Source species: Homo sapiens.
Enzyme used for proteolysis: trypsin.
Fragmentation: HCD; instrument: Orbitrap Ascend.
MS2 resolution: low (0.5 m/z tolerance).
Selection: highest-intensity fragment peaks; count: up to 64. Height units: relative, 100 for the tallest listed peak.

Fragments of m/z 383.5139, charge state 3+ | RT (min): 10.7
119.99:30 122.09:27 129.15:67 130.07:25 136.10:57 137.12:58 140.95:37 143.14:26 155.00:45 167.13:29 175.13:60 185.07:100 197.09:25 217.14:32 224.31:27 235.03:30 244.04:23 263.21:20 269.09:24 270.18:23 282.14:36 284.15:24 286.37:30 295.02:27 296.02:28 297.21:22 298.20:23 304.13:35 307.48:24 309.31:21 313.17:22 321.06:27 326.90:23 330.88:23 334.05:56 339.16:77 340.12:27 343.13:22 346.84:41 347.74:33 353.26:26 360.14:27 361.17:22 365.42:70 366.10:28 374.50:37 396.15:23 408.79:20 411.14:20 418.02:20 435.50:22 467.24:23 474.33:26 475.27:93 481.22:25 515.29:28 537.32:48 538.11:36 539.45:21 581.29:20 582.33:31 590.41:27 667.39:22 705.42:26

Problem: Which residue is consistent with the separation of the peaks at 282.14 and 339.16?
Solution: Spacing 57.02 -> glycine (G), residue mass 57.02.

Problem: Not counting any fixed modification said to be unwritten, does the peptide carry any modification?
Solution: Yes. To be listed: a heavy SILAC label on K8 and a heavy SILAC label on R11.

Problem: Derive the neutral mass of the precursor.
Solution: Result 1147.520 Da; calc: (m/z − 1.00728) × 3.

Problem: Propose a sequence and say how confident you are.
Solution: AGADEDDK(+8.01)GPR(+10.01) [firm]

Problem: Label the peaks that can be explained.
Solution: 185.07 = y1, 282.14 = y2, 339.16 = y3, 475.27 = y4, 705.42 = y6, 353.26 = y6^2, 539.45 = y10^2, 129.15 = b2, 167.13 = y1-H2O

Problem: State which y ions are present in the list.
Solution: y1, y2, y3, y4, y6 and y10.